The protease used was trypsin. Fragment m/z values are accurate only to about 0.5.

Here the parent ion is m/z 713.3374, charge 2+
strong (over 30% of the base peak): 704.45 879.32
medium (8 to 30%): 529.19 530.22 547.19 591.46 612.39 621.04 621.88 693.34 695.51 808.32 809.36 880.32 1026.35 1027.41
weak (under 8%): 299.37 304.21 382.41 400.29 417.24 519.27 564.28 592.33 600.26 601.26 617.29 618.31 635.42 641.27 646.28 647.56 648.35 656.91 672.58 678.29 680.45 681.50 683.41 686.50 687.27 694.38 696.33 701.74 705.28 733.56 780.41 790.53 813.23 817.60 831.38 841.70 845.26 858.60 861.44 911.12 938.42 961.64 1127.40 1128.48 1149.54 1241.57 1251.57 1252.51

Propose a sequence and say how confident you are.
1. LANTFADEM[+15.9949]LER | firm, 99%

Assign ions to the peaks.
704.45 = prec-H2O++ | 879.32 = y(7)+ | 808.32 = y(6)+ | 1026.35 = y(8)+ | 880.32 = y(7)+ isotope | 612.39 = y(10)-H2O++ | 621.04 = y(10)++ | 547.19 = b(5)+ | 529.19 = b(5)-H2O+ | 693.34 = y(5)+ | 809.36 = y(6)+ isotope | 1027.41 = y(8)+ isotope | 1127.40 = y(9)+ | 601.26 = b(6)-NH3+ | 618.31 = b(6)+ | 600.26 = b(6)-H2O+ | 417.24 = y(3)+ | 694.38 = y(5)+ isotope | 304.21 = y(2)+ | 1251.57 = b(11)+ | 1252.51 = b(11)+ isotope | 1128.48 = y(9)+ isotope | 845.26 = b(8)-NH3+ | 519.27 = a(5)+ | 1241.57 = y(10)+

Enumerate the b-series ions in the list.
b5, b6 and b11.

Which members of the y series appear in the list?
y2, y3, y5, y6, y7, y8, y9 and y10.

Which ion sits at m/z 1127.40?
mz=1127.40; ion=y(9)+; description=the last 9 residues (TFADEMLER), charge 1+

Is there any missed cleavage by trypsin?
No site was missed.